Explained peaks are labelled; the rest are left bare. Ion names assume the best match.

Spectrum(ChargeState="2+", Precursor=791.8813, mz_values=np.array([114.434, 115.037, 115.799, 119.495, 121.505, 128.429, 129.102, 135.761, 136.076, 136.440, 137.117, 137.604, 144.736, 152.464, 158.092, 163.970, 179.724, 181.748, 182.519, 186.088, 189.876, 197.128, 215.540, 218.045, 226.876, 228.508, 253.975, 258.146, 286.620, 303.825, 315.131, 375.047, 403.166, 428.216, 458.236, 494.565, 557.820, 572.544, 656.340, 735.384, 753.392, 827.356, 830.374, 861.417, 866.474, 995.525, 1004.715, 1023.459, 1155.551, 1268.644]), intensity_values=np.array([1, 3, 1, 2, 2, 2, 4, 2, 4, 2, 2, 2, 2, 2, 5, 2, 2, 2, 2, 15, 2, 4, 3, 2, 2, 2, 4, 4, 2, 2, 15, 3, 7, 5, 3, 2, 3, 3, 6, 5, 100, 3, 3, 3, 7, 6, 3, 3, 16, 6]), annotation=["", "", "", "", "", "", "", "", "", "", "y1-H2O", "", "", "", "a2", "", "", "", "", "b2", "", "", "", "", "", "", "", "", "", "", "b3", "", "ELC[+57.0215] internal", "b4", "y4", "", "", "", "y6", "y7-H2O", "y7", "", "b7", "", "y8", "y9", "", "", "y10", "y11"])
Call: NAELC[+57.0215]EIPPTSDTK[+8.0142] - 0.99
Molecular formula: C59[13C]6H107N15[15N]2O26S; Share of listed intensity explained: 70%; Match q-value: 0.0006; Protein match: UBX domain-containing protein 4 (UBXN4, Q92575); Taxon: Homo sapiens; Order taken from the database: N1-A2, P9-T10, S11-K14

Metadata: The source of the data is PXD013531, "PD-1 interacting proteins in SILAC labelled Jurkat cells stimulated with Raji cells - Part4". Organism: Homo sapiens. Experimental condition: strain: Jurkat T cells with heavy-labelled Raji B cells; material: PD-1-OST affinity-purified complexes from cell lysate; extract: Strep-Tactin affinity purification. The enzyme used for digestion was trypsin. For these measurements the instrument was Orbitrap Fusion Lumos. Charge deconvolution was applied to those fragments whose charge was readable.